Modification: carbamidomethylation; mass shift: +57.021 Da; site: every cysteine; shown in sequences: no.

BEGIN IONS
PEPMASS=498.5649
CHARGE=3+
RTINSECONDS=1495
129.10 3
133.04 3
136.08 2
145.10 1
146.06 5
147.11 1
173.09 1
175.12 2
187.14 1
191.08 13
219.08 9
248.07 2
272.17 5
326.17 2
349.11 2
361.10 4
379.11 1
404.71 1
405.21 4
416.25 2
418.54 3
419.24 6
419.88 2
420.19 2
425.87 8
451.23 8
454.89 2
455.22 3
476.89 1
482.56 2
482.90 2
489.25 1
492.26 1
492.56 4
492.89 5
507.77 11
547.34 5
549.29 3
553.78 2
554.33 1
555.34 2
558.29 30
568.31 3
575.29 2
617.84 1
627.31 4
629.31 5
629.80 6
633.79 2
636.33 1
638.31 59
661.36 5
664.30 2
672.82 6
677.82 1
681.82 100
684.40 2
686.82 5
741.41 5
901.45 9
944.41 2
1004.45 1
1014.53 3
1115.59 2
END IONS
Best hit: MSCTICGHKFPR (0.99)
PTMs: only the fixed ones
Chemical formula: C62H100N20O17S3
Cleavages seen: 11 of 11
Measured neutral mass: 1492.673 Da
Fragment matches: 133.04 [C(cam) immonium] | 175.12 [y(1)] | 191.08 [a(2)] | 219.08 [b(2)] | 248.07 [SC internal] | 272.17 [y(2)] | 361.10 [b(3)-18] | 379.11 [b(3)] | 419.24 [y(3)] | 425.87 [y(10)^3+] | 451.23 [y(7)^2+] | 454.89 [y(11)^3+] | 455.22 [y(11)^3+ M+1] | 492.56 [parent-18^3+] | 492.89 [parent-17^3+] | 507.77 [y(8)^2+] | 547.34 [y(4)] | 549.29 [y(9)-18^2+] | 558.29 [y(9)^2+] | 629.31 [y(10)-18^2+] | 629.80 [y(10)-17^2+] | 638.31 [y(10)^2+] | 672.82 [y(11)-18^2+] | 681.82 [y(11)^2+] | 684.40 [y(5)] | 741.41 [y(6)] | 901.45 [y(7)] | 1014.53 [y(8)]

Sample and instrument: Sample details: run type: standard. For these spectra the fragmentation method was HCD. No biological sample was used; the peptides were synthesised.